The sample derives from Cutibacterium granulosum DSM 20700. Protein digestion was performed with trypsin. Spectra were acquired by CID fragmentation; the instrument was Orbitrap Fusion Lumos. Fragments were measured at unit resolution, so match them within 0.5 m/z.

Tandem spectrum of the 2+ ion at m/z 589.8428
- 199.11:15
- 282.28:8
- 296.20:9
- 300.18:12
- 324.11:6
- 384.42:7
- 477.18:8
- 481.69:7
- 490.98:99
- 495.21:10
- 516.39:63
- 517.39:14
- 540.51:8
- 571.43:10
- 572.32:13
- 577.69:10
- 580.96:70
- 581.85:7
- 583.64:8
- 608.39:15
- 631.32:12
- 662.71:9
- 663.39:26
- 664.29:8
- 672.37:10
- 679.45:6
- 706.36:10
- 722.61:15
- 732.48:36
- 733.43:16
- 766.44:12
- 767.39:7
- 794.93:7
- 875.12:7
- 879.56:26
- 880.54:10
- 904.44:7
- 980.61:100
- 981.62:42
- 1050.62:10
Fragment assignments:
980.61: y9
490.98: y9 2+
580.96: precursor-H2O 2+
516.39: y5
981.62: y9 isotope
732.48: y7
879.56: y8
663.39: b6
733.43: y7 isotope
199.11: b2
517.39: y5 isotope
300.18: b3
631.32: y6
880.54: y8 isotope
540.51: y10 2+
282.28: b3-H2O
664.29: b6 isotope
904.44: b9
Proposed peptides: {"VVTFTDAGLKK": "secure, 99%"}
Modifications: none
Calculated monoisotopic mass: 1177.6707 Da
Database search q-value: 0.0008
Observed mass: 1177.671 Da